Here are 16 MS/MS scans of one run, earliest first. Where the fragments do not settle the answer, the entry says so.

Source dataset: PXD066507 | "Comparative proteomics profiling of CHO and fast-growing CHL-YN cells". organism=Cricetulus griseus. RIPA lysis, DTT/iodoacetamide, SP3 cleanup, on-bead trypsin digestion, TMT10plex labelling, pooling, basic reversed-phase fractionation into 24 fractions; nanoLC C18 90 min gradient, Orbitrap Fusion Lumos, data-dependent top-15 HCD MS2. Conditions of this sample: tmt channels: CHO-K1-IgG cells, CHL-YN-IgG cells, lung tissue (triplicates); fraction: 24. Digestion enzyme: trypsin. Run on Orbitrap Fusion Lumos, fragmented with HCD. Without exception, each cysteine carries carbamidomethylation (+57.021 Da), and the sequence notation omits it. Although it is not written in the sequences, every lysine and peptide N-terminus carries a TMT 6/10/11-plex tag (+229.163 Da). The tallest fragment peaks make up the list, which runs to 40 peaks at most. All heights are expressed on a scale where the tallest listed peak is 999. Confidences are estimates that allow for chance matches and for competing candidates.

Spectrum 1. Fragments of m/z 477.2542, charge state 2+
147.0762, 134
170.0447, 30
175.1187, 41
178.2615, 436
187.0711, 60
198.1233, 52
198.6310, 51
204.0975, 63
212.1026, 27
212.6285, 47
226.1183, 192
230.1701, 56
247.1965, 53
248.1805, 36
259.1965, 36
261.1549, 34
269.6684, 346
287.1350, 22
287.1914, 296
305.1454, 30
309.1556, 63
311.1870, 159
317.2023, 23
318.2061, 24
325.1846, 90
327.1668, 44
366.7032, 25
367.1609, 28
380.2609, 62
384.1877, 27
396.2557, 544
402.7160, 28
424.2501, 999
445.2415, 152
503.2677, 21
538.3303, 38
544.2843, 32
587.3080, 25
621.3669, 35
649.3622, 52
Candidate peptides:
#1 GHPQTGQ	65%
Observed mass: 952.494 Da
Interpreted peaks:
- 147.0762: y1
- 187.0711: y2-NH3
- 198.1233: internal-PQ-CO
- 204.0975: y2
- 226.1183: internal-PQ
- 230.1701: whole tag
- 259.1965: a1
- 287.1350: y3-H2O
- 287.1914: b1
- 305.1454: y3
- 309.1556: internal-PQT-H2O
- 325.1846: b4 2+
- 327.1668: internal-PQT
- 366.7032: b5-H2O 2+
- 384.1877: internal-PQTG
- 396.2557: a2
- 424.2501: b2
- 621.3669: a4
- 649.3622: b4

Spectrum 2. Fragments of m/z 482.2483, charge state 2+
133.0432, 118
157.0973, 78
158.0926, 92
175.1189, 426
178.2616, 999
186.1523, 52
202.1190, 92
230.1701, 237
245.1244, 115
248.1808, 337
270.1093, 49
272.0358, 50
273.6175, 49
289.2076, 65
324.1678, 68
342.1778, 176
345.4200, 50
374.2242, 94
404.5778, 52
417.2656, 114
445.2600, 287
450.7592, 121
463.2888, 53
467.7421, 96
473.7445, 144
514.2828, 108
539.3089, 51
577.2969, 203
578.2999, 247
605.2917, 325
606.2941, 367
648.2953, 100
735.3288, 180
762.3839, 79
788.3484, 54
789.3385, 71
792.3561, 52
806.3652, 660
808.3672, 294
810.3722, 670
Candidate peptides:
#1 SGACPSR	45%
Observed mass: 962.482 Da
Interpreted peaks:
- 133.0432: imm C(cam)
- 158.0926: y1-NH3
- 175.1189: y1
- 230.1701: whole tag
- 245.1244: y2-NH3
- 289.2076: a1
- 342.1778: y3-NH3
- 374.2242: b2
- 417.2656: a3
- 445.2600: b3
- 577.2969: a4
- 605.2917: b4

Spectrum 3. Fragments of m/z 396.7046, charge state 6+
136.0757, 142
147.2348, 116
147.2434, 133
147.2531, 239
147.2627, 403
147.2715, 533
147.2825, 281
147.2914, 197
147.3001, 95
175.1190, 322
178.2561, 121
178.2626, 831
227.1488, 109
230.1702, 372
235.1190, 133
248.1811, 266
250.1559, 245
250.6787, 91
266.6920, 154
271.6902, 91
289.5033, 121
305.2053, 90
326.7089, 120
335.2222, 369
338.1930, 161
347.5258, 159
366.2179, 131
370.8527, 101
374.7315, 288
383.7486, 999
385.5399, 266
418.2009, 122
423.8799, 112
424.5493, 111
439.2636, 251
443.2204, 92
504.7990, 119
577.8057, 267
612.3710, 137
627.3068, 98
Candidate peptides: no peptide assigned
Observed mass: 2374.184 Da

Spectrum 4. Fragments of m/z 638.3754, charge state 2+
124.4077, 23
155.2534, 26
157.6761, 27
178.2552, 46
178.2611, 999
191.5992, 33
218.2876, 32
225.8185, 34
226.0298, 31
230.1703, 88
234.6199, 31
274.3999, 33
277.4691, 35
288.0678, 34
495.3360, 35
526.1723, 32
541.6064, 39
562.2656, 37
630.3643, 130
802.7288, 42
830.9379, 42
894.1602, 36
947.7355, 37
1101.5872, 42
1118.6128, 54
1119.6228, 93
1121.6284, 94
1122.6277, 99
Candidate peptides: no confident match
Observed mass: 1274.736 Da

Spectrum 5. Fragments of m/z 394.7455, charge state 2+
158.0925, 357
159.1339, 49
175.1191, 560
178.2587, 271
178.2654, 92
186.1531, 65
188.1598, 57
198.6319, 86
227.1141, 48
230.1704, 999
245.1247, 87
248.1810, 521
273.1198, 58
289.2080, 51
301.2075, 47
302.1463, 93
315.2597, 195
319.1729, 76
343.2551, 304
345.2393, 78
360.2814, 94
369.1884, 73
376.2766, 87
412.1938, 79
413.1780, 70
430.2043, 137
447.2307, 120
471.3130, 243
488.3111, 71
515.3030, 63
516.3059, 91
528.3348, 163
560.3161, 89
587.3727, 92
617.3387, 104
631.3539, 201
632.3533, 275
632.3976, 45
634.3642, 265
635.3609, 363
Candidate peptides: unassigned
Observed mass: 787.476 Da

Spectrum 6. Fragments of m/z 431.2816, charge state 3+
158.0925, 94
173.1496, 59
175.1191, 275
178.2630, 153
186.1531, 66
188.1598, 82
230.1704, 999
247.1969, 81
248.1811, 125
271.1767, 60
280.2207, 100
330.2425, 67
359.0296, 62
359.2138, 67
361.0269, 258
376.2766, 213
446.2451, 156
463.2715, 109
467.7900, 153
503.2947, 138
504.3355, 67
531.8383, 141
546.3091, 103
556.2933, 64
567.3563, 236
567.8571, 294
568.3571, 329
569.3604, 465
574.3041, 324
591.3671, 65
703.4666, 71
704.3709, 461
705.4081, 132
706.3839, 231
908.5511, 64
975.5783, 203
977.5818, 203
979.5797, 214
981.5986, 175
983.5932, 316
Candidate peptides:
#1 KSGGAGK	35%
#2 KGGSGAK	25%
Observed mass: 1290.823 Da
Interpreted peaks for the first candidate:
- 230.1704: whole tag
- 376.2766: y1
- 504.3355: y3
- 705.4081: y6

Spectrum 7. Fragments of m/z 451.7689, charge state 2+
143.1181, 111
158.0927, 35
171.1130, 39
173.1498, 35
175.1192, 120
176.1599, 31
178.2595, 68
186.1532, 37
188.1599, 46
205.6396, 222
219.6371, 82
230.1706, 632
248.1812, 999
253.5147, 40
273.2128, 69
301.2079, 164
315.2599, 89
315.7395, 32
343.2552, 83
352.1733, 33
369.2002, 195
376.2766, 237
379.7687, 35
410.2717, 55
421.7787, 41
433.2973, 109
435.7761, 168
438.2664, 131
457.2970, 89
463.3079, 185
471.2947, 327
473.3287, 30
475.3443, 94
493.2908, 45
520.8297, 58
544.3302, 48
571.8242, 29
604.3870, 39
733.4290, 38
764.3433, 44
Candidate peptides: no confident match
Observed mass: 901.523 Da

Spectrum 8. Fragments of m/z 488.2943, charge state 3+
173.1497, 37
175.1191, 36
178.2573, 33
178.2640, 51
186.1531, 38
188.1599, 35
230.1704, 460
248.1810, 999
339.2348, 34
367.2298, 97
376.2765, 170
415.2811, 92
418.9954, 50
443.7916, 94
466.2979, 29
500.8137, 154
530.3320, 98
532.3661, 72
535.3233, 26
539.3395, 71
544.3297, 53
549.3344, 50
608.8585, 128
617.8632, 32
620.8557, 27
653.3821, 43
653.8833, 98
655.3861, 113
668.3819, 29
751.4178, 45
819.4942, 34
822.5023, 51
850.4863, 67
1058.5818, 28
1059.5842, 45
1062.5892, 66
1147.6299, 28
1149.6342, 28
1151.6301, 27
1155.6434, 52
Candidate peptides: no reliable match
Observed mass: 1461.861 Da

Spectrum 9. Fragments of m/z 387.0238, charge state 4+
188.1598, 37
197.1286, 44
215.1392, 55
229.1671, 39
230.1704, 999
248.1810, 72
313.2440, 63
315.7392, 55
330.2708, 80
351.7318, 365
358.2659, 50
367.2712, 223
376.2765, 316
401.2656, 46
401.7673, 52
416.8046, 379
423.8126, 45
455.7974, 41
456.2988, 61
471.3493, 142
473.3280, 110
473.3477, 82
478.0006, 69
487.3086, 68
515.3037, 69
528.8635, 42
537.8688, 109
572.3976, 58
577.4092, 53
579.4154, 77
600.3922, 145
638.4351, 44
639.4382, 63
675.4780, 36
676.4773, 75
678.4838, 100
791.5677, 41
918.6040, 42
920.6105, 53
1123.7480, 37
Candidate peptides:
#1 SLGLVLKK	95%
Modified residues: only the fixed ones; Bonds covered: 5 of 7; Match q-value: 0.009; From protein: Protocadherin alpha-3-like isoform X2 (LOC100768950, A0A9J7FAY0); Observed mass: 1544.066 Da
Interpreted peaks:
- 230.1704: whole tag
- 358.2659: y1-H2O
- 367.2712: y2 2+
- 376.2765: y1
- 423.8126: y3 2+
- 473.3477: y4 2+
- 487.3086: b3
- 572.3976: a4
- 600.3922: b4

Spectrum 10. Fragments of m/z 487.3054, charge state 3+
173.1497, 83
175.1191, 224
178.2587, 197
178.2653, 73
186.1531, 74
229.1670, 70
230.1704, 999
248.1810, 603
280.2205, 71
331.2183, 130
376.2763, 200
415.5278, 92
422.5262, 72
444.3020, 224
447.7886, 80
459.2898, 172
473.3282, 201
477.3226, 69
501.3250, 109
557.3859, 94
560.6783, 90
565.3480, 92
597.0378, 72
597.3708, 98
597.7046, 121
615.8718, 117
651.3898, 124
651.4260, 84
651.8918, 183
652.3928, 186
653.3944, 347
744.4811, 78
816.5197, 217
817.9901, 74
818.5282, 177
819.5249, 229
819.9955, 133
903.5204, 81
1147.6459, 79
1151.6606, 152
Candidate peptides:
#1 TIIGQKGER	60%
Observed mass: 1458.894 Da
Interpreted peaks:
- 175.1191: y1
- 230.1704: whole tag
- 331.2183: b1
- 444.3020: b2
- 557.3859: b3
- 565.3480: y8 2+
- 903.5204: y6

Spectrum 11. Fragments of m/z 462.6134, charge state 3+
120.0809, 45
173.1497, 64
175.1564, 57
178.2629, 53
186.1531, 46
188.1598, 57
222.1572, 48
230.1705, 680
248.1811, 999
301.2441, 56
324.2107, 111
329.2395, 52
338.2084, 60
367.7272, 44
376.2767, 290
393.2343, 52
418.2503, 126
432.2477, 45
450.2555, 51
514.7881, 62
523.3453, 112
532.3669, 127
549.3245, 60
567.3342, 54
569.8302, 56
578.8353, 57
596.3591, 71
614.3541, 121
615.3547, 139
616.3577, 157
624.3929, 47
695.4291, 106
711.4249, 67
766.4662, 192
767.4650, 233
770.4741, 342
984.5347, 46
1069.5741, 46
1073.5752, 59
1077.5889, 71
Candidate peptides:
#1 VPPPENFK	25%
Observed mass: 1384.818 Da
Interpreted peaks:
- 120.0809: imm F
- 230.1705: whole tag
- 301.2441: a1
- 329.2395: b1
- 376.2767: y1
- 432.2477: y5 2+
- 523.3453: b3

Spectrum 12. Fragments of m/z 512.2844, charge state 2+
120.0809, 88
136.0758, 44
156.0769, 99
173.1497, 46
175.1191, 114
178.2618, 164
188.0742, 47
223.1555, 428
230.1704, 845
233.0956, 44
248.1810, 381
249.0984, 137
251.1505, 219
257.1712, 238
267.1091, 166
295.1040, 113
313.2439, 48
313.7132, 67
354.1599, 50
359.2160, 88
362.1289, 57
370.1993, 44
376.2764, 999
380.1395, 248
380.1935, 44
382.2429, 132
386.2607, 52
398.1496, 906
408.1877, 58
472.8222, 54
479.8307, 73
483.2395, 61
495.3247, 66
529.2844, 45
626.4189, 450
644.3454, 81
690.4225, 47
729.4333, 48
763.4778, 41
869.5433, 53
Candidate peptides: none found
Observed mass: 1022.554 Da

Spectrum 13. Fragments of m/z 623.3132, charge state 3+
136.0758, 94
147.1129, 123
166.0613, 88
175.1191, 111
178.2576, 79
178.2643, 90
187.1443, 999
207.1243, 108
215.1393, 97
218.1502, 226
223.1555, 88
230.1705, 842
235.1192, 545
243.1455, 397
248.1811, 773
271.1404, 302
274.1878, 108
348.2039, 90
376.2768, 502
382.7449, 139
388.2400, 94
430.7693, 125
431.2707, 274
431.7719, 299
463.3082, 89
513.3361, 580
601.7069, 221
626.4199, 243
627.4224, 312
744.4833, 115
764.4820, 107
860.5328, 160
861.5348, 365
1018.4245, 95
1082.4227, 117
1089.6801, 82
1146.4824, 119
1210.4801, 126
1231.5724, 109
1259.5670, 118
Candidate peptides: no peptide assigned
Observed mass: 1866.918 Da

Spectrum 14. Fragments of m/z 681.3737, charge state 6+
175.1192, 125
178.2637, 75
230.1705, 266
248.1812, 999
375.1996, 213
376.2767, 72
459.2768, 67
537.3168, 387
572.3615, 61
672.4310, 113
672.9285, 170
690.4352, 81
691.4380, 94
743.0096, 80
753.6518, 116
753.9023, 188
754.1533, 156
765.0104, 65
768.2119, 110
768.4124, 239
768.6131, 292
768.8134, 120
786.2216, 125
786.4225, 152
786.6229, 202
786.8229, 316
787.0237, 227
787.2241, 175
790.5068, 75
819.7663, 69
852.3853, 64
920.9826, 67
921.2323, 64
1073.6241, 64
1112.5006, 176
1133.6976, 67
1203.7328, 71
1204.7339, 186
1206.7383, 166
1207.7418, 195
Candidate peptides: unassigned
Observed mass: 4082.199 Da

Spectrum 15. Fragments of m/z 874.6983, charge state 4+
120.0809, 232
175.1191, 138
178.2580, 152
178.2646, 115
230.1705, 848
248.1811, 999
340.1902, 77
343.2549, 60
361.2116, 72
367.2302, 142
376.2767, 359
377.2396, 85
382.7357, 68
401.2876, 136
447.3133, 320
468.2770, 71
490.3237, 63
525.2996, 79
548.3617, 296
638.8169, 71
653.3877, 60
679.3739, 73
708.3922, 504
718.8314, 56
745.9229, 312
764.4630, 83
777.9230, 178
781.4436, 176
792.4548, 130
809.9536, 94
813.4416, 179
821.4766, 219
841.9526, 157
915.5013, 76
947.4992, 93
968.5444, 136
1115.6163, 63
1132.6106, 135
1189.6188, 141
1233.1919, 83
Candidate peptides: unidentified
Observed mass: 3494.764 Da

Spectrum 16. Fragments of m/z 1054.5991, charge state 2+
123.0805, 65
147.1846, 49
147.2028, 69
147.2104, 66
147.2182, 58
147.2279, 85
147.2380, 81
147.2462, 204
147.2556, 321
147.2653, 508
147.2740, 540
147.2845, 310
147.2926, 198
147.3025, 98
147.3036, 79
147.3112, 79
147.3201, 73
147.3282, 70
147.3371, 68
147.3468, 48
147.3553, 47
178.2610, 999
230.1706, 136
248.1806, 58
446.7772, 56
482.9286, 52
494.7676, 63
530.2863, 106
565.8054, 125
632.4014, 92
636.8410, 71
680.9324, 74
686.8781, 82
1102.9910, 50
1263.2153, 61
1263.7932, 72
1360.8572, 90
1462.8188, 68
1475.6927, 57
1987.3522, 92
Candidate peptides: no reliable match
Observed mass: 2107.184 Da